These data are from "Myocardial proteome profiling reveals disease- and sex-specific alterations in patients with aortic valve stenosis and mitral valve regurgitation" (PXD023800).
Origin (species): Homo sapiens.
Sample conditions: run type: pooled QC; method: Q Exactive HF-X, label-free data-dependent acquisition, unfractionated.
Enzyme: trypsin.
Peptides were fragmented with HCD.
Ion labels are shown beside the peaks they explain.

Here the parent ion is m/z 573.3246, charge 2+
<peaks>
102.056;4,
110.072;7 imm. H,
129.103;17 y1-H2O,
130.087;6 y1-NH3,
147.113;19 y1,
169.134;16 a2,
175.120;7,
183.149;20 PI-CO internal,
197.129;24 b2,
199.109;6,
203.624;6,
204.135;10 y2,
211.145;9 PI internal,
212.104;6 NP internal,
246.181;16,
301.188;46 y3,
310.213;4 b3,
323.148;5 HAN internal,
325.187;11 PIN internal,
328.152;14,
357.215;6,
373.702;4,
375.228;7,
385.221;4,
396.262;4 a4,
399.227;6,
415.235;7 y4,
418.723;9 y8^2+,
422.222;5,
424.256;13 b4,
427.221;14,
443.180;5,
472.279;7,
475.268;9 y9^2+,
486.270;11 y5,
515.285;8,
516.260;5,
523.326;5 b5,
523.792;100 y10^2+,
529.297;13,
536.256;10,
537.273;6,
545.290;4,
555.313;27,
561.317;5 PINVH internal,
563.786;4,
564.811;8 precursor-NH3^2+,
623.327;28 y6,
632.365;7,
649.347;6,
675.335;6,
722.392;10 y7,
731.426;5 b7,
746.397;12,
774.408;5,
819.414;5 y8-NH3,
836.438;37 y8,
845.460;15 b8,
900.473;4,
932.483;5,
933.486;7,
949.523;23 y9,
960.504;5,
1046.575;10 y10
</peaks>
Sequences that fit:
- VPINVHANPGK	near certain, 99%
Formula: C51H84N16O14
Calculated monoisotopic mass: 1144.6353 Da
Precursor error: -0.6 ppm
Intensity explained: 67%
Backbone bonds with an ion: 10 of 10
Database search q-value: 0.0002
Termini: one end was not made by the enzyme